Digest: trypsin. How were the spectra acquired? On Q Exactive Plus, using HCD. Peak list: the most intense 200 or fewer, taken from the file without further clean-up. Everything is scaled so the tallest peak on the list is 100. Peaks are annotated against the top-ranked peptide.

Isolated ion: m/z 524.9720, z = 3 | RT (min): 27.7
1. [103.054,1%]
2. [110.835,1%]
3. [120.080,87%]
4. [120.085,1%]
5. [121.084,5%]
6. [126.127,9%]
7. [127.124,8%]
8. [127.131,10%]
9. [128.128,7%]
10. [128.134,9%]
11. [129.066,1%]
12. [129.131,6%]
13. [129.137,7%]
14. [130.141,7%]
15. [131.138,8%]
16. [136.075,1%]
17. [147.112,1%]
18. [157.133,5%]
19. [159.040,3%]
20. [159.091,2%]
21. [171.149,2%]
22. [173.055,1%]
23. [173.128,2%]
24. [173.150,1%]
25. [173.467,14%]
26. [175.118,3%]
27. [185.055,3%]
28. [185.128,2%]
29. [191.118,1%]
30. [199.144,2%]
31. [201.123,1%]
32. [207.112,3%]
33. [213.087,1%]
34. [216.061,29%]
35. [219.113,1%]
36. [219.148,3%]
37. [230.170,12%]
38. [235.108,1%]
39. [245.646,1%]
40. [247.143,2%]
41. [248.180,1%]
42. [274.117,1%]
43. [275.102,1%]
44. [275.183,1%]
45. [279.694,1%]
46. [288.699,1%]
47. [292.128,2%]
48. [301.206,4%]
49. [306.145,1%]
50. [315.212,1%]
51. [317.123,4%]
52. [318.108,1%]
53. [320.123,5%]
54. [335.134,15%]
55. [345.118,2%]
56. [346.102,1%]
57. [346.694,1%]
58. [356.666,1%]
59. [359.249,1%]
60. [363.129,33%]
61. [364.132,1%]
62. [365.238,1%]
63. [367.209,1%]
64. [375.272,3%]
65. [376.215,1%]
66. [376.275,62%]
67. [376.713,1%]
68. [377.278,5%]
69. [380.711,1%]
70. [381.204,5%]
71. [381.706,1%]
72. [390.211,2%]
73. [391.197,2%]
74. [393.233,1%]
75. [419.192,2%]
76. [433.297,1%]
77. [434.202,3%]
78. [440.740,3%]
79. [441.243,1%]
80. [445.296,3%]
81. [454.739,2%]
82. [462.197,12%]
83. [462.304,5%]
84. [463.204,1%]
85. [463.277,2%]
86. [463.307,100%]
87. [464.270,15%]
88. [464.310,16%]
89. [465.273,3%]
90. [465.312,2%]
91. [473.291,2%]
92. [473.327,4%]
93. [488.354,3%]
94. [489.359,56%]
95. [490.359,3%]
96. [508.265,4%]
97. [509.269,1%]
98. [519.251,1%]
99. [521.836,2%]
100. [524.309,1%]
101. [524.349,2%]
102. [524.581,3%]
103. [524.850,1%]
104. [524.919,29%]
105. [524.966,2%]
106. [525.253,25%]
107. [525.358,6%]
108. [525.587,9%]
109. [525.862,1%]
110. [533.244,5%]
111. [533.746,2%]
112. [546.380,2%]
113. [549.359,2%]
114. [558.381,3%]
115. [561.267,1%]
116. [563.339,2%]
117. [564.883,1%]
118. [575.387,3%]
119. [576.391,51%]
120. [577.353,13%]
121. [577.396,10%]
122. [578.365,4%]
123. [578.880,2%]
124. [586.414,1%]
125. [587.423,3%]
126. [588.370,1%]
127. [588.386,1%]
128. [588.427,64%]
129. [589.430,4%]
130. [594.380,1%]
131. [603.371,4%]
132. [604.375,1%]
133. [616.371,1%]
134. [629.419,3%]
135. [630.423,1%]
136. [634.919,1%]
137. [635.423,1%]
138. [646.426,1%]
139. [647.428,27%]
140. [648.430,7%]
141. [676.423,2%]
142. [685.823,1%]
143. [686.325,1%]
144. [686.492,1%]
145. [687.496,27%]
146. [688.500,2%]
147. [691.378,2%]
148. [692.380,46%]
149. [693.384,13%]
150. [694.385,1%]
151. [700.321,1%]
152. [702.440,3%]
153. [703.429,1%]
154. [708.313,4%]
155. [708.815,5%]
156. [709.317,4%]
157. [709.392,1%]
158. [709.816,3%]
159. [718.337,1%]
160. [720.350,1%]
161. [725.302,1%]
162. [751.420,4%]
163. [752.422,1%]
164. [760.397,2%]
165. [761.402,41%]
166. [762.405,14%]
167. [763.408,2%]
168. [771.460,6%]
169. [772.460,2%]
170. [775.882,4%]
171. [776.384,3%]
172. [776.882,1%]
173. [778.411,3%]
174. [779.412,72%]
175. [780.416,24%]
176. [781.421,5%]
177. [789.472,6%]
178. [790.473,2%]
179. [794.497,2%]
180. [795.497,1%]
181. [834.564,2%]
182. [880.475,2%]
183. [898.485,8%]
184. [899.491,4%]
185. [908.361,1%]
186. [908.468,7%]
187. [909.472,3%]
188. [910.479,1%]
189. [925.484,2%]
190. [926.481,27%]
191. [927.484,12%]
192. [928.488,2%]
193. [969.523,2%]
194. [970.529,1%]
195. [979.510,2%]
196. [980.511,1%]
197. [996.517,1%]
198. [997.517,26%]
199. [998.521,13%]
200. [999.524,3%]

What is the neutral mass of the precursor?
Taking the proton mass 1.00728 off the m/z and then multiplying by 3 gives 1571.894 Da.

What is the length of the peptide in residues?
10 amino acid residues.

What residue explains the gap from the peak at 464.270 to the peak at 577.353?
A gap of 113.083 fits leucine or isoleucine (L/I), residue mass 113.084.

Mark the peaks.
376.275 = y1 +K(tmt) | 463.307 = y2 +S | 576.391 = y3 +L | 288.699 = y3++ | 647.428 = y4 +A | 794.497 = y5 +F | 301.206 = b1 +(tmt)-A | 464.270 = b2 +Y | 577.353 = b3 +I | 692.380 = b4 +D | 779.412 = b5 +S | 926.481 = b6 +F | 997.517 = b7 +A | 359.249 = y1-NH3 | 445.296 = y2-H2O | 558.381 = y3-H2O | 279.694 = y3-H2O++ | 629.419 = y4-H2O | 315.212 = y4-H2O++ | 761.402 = b5-H2O | 908.468 = b6-H2O | 979.510 = b7-H2O | 549.359 = a3 | 751.420 = a5 | 898.485 = a6 | 969.523 = a7 | 157.133 = internal AL-CO | 173.128 = internal LS-CO | 185.128 = internal AL | 191.118 = internal FA-CO | 201.123 = internal LS | 207.112 = internal SF-CO | 219.113 = internal FA | 235.108 = internal SF | 306.145 = internal SFA | 120.080 = imm(F) | 136.075 = imm(Y) | 230.170 = intact tag | 126.127 = reporter ion | 127.124 = reporter ion | 127.131 = reporter ion | 128.128 = reporter ion | 128.134 = reporter ion | 129.131 = reporter ion | 129.137 = reporter ion | 130.141 = reporter ion | 131.138 = reporter ion | 121.084 = imm(F) 13C | 377.278 = y1 13C | 464.310 = y2 13C | 465.273 = b2 13C | 465.312 = y2 13C2 | 577.396 = y3 13C | 630.423 = y4-H2O 13C | 648.430 = y4 13C | 693.384 = b4 13C | 694.385 = b4 13C2 | 752.422 = a5 13C | 762.405 = b5-H2O 13C | 763.408 = b5-H2O 13C2 | 780.416 = b5 13C | 781.421 = b5 13C2 | 795.497 = y5 13C | 899.491 = a6 13C | 909.472 = b6-H2O 13C | 910.479 = b6-H2O 13C2 | 927.484 = b6 13C | 928.488 = b6 13C2 | 970.529 = a7 13C | 980.511 = b7-H2O 13C | 998.521 = b7 13C | 999.524 = b7 13C2

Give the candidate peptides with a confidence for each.
(tmt)-AYIDSFALSK(tmt)
Probability: 99%
Close rivals: n/a

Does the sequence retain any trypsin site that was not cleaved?
Zero.

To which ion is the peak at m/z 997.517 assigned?
The annotation at m/z 997.517 is b7, which stands for the first 7 residues (AYIDSFA), charge 1+.